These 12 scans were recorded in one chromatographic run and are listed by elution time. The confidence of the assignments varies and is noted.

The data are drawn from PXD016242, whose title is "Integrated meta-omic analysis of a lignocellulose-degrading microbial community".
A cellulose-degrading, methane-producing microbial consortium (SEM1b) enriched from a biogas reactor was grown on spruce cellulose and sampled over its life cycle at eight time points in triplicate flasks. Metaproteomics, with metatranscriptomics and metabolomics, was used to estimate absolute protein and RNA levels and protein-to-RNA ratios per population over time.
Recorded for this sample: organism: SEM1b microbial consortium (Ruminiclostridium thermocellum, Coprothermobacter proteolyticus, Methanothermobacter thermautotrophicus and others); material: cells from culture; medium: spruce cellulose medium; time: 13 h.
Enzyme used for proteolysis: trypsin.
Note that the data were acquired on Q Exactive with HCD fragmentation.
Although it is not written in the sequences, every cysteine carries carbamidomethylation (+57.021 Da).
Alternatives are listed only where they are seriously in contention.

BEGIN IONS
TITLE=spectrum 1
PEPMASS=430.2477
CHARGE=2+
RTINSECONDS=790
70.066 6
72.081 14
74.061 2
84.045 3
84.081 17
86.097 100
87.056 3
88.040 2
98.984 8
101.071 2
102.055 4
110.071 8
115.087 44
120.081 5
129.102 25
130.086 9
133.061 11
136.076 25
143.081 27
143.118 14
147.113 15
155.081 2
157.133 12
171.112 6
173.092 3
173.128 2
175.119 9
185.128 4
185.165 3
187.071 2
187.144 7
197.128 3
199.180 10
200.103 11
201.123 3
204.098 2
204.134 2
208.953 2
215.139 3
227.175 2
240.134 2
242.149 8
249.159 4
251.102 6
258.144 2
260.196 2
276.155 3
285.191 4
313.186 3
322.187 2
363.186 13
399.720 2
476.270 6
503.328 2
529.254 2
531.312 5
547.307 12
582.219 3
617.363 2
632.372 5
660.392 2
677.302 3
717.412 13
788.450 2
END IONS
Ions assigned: [(84.045, "immonium E-H2O"), (84.081, "immonium K-NH3"), (86.097, "immonium L/I"), (101.071, "immonium Q"), (102.055, "immonium E"), (129.102, "y1-H2O+"), (130.086, "y1-NH3+"), (147.113, "y1+"), (157.133, "a2+"), (185.128, "b2+"), (258.144, "y2-H2O+"), (276.155, "y2+"), (285.191, "a3+"), (313.186, "b3+"), (363.186, "y3+"), (476.270, "y4+"), (547.307, "y5+")]
Call: IAQAISEK - highly likely
Elemental formula: C37H66N10O13

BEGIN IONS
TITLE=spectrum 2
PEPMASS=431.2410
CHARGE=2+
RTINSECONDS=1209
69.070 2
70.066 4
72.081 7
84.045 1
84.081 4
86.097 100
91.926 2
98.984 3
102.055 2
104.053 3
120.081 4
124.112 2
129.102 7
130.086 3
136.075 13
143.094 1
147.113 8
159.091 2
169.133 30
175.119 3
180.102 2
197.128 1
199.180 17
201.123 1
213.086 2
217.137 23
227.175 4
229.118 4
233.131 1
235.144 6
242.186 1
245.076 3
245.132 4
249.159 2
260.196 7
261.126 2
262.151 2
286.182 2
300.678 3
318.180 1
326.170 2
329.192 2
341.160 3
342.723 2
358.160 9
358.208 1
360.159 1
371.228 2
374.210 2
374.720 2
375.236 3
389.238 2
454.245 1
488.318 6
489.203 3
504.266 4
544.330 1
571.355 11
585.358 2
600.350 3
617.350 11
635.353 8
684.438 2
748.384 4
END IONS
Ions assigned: [(84.045, "immonium E-H2O"), (84.081, "immonium K-NH3"), (86.097, "immonium L/I"), (102.055, "immonium E"), (104.053, "immonium M"), (129.102, "y1-H2O+"), (130.086, "y1-NH3+"), (147.113, "y1+"), (201.123, "int. ID-CO"), (217.137, "a2+"), (229.118, "int. ID"), (242.186, "y2-H2O+"), (245.076, "int. DE"), (245.132, "b2+"), (260.196, "y2+"), (358.160, "int. IDE"), (360.159, "int. MID"), (371.228, "y3-H2O+"), (389.238, "y3+"), (489.203, "int. MIDE"), (504.266, "y4+"), (617.350, "y5+"), (748.384, "y6+")]
Call: LMIDEIK - highly likely
Elemental formula: C38H68N8O12S
Probably mixed in: IIM[+15.9949]ILSR/2 at m/z 431.27, with y1+ 175.119, b2+ 227.175, y2+ 262.151, b3+ 374.210, y3+ 375.236, y4+ 488.318, y5+ 635.353

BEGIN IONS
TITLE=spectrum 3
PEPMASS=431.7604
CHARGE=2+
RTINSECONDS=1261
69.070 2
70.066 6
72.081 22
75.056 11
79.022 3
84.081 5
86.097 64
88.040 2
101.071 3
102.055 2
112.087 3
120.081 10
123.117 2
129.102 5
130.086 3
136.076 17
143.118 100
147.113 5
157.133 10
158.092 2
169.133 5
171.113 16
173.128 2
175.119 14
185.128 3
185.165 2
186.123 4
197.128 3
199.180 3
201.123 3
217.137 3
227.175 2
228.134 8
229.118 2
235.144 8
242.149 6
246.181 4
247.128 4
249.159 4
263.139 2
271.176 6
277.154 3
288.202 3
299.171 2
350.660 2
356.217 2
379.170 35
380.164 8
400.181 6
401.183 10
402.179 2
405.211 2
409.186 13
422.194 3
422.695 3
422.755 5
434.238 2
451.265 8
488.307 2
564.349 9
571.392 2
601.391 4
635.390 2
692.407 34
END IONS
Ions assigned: -
Call: not identified

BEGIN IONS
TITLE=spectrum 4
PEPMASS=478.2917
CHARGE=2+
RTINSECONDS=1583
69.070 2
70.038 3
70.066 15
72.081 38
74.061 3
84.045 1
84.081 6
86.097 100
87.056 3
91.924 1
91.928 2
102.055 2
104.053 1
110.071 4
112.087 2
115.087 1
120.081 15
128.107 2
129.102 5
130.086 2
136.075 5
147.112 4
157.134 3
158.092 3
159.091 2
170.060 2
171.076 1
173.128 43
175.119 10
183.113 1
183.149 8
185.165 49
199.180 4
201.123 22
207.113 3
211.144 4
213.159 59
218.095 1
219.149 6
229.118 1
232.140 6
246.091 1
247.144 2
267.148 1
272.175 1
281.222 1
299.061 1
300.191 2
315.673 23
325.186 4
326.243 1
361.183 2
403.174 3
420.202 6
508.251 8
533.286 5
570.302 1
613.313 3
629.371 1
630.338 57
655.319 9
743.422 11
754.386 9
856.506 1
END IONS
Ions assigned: [(70.066, "immonium P"), (72.081, "immonium V"), (86.097, "immonium L/I"), (87.056, "immonium N"), (104.053, "immonium M"), (112.087, "immonium R-NH3"), (158.092, "y1-NH3+"), (175.119, "y1+"), (183.149, "int. IP-CO"), (185.165, "a2+"), (211.144, "int. IP"), (213.159, "b2+"), (218.095, "int. NM-CO"), (246.091, "int. NM"), (267.148, "y4++"), (315.673, "y5++"), (325.186, "int. PIN"), (326.243, "b3+"), (403.174, "y3-NH3+"), (420.202, "y3+"), (533.286, "y4+"), (613.313, "y5-NH3+"), (630.338, "y5+"), (743.422, "y6+"), (856.506, "y7+")]
Call: VLIPINMR - about even / VLIPLNMR - about even
The I/L forms fit the peaks equally well.

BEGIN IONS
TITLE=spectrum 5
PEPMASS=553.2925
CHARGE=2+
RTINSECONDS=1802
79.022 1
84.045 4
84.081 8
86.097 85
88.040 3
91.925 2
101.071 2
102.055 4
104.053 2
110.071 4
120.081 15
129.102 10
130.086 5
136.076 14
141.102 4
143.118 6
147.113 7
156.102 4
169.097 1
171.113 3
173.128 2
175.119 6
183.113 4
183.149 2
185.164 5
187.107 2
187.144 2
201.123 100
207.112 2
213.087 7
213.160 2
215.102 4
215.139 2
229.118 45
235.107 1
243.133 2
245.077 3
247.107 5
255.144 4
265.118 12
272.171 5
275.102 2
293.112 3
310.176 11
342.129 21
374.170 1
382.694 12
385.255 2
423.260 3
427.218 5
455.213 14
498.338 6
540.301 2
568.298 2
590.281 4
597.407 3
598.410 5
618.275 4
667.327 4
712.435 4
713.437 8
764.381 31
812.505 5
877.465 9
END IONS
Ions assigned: [(84.045, "immonium E-H2O"), (84.081, "immonium K-NH3"), (86.097, "immonium L/I"), (88.040, "a1+"), (102.055, "immonium E"), (129.102, "y1-H2O+"), (130.086, "y1-NH3+"), (136.076, "immonium Y"), (147.113, "y1+"), (201.123, "a2+"), (213.087, "int. PD"), (215.139, "int. EI-CO"), (229.118, "b2+"), (243.133, "int. EI"), (245.077, "int. DE"), (310.176, "y2+"), (342.129, "int. PDE"), (382.694, "y6++"), (423.260, "y3+"), (455.213, "int. LPDE"), (618.275, "int. PDEIY"), (667.327, "y5+"), (764.381, "y6+"), (877.465, "y7+")]
Call: DILPDEIYK - highly likely
Elemental formula: C51H80N10O17

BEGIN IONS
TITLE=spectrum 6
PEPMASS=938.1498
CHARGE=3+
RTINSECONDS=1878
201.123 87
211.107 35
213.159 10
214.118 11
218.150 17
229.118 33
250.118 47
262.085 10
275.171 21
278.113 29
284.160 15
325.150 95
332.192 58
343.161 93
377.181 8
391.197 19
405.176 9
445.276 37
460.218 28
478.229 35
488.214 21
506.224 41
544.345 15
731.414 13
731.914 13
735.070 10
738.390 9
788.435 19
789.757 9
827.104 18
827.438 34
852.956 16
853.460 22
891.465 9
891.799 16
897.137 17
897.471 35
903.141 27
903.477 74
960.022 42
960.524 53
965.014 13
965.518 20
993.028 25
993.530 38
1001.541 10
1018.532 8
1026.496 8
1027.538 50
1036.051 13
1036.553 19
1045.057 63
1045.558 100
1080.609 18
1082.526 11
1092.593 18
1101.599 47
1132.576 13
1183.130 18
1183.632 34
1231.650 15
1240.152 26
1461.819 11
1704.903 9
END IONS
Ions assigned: -
Call: no peptide assigned

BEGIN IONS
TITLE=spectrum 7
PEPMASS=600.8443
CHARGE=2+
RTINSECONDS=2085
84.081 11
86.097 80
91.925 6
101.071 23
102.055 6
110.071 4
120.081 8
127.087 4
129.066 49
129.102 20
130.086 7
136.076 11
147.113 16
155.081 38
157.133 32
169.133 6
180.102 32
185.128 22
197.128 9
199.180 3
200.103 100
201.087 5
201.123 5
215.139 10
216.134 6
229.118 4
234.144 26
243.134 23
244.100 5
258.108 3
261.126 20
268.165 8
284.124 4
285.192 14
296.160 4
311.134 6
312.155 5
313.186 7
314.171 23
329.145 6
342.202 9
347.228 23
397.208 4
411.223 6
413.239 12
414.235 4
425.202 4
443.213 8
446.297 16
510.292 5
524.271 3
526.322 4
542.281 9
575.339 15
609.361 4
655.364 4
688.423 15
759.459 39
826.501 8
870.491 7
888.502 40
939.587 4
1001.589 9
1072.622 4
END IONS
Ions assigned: [(84.081, "immonium K-NH3"), (86.097, "immonium L/I"), (101.071, "a1+"), (102.055, "immonium E"), (129.102, "y1-H2O+"), (130.086, "y1-NH3+"), (147.113, "y1+"), (285.192, "a3+"), (296.160, "b3-NH3+"), (313.186, "b3+"), (425.202, "b4-NH3+"), (575.339, "y5+"), (688.423, "y6+"), (759.459, "y7+"), (870.491, "y8-H2O+"), (888.502, "y8+"), (1072.622, "y10+")]
Call: QIAEAIRGNTK - about even / QAIEAIRGNTK - less likely
The peaks leave doubt about the order of one residue pair.

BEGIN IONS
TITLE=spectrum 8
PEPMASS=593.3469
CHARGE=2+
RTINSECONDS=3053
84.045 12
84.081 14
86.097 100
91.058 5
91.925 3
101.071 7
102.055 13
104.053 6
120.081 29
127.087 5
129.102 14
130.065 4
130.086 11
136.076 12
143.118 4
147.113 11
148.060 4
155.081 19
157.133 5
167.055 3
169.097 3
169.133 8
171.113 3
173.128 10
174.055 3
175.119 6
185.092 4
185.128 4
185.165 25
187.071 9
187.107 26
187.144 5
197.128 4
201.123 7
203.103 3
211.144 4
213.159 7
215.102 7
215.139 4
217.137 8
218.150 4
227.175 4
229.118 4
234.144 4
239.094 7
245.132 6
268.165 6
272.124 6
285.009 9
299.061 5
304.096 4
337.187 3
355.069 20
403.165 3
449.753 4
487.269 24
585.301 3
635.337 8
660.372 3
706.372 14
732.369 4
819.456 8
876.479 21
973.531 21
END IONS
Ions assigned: -
Call: not identified

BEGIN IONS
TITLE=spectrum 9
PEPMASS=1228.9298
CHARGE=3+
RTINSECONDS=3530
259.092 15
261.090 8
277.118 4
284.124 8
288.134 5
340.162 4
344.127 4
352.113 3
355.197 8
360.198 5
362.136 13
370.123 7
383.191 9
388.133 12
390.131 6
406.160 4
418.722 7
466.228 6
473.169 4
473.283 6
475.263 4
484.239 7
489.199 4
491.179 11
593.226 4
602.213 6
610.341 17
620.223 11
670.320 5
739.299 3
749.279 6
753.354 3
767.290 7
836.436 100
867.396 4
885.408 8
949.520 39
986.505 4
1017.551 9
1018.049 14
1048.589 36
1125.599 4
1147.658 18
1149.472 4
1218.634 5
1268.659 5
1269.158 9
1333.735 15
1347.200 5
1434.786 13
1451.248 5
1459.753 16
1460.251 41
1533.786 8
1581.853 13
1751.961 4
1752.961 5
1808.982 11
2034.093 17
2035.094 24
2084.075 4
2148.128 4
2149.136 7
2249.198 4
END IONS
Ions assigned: -
Call: not identified

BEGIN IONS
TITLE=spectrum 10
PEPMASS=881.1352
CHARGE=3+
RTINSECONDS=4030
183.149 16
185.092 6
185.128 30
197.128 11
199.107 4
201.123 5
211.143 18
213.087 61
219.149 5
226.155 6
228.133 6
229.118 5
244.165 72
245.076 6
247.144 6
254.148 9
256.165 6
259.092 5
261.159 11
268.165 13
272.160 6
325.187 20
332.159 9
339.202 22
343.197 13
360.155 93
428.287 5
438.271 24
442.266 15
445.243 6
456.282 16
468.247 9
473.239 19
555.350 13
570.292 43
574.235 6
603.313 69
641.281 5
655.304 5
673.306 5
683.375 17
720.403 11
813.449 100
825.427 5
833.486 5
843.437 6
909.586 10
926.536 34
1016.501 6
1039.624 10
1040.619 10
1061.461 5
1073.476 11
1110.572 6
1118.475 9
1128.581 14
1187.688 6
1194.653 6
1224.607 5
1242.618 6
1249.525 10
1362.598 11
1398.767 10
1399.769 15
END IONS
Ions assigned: -
Call: no reliable match

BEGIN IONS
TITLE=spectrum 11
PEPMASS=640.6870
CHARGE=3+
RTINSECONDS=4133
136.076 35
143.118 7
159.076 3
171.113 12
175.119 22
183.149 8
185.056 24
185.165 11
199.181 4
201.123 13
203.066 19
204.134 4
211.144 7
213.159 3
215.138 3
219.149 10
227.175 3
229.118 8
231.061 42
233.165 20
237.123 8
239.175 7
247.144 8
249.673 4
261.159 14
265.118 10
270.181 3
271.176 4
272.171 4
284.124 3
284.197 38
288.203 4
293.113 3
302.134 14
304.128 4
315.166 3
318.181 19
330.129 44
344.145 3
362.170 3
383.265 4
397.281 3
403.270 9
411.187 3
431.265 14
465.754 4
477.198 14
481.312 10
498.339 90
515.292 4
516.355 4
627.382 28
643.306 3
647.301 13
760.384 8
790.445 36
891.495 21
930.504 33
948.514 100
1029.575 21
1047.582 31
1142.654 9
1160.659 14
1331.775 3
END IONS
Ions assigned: -
Call: no confident match

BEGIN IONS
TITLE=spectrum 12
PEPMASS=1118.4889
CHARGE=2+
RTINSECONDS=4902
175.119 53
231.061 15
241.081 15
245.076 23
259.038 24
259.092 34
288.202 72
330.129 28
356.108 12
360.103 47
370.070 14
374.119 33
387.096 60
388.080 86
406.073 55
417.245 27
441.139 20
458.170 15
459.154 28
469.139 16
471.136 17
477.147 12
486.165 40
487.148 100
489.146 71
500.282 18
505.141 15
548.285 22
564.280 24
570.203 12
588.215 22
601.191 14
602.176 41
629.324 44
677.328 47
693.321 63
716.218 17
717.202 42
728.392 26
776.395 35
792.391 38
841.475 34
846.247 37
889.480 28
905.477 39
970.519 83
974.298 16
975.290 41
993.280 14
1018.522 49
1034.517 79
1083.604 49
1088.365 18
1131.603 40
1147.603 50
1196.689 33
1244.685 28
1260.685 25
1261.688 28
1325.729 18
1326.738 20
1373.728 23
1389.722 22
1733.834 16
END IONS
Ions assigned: -
Call: unassigned